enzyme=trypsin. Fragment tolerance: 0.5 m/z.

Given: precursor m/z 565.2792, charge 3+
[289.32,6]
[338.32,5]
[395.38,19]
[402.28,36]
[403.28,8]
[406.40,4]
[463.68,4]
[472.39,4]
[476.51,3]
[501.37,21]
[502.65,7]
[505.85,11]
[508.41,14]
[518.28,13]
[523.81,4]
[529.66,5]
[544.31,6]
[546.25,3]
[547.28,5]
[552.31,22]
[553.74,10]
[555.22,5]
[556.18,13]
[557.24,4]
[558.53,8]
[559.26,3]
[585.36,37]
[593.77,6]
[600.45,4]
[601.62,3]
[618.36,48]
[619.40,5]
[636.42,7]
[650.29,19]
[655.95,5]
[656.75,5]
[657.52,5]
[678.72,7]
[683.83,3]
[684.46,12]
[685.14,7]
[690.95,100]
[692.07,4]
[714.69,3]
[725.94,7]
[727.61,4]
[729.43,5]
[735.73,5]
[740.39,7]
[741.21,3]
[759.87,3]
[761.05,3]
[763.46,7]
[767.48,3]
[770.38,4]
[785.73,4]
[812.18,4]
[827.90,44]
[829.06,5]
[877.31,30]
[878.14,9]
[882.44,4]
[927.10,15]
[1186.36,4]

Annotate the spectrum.
338.32 y2 +YR, 395.38 y3 +G, 508.41 y4 +I, 636.42 y5 +Q, 767.48 y6 +M, 882.44 y7 +D, 505.85 y8²⁺ +Q, 690.95 y11²⁺ +EEI, 684.46 b6, 650.29 b11²⁺

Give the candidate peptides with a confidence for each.
VNVEEIQDMQIGYR (very strong, 99%)

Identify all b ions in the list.
b6 and b11.

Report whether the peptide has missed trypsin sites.
Count: 0.